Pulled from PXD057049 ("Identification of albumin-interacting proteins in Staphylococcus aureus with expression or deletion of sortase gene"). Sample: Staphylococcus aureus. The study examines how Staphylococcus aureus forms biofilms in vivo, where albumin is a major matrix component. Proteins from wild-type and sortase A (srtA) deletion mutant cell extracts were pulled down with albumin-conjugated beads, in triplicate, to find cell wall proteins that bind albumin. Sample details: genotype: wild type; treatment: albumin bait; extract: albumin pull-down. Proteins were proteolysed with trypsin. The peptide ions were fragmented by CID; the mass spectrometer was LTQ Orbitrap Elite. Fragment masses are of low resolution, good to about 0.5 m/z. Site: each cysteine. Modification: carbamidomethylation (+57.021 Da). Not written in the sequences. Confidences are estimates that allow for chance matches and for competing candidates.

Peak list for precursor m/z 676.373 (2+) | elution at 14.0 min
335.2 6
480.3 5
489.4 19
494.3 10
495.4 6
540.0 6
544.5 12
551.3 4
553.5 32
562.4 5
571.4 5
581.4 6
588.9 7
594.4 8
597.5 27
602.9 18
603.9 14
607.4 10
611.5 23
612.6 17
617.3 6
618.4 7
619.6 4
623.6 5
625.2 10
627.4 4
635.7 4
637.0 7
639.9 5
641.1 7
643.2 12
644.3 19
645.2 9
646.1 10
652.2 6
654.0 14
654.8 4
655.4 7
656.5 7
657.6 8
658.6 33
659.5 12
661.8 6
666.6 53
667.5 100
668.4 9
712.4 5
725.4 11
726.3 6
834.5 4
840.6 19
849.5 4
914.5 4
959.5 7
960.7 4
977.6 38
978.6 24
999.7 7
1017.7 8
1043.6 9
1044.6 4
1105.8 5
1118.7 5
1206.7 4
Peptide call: FVKHDYKVTSK
Estimated probability: 99%
Modified residues: none
Explained intensity: 44%
Cleavages seen: 8 of 10
Order not fixed by the main ion series: K7-V8, S10-K11
Peaks accounted for:
335.2,y3
562.4,y5
725.4,y6
840.6,y7
977.6,y8
489.4,y8++
1105.8,y9
553.5,y9++
602.9,y10++
627.4,b5
1017.7,b8
1118.7,b9
959.5,y8-H2O
494.3,b4-H2O
999.7,b8-H2O
544.5,y9-H2O++ or y5-H2O
667.5,p-H2O++
726.3,y6 isotope
960.7,y8-H2O isotope
978.6,y8 isotope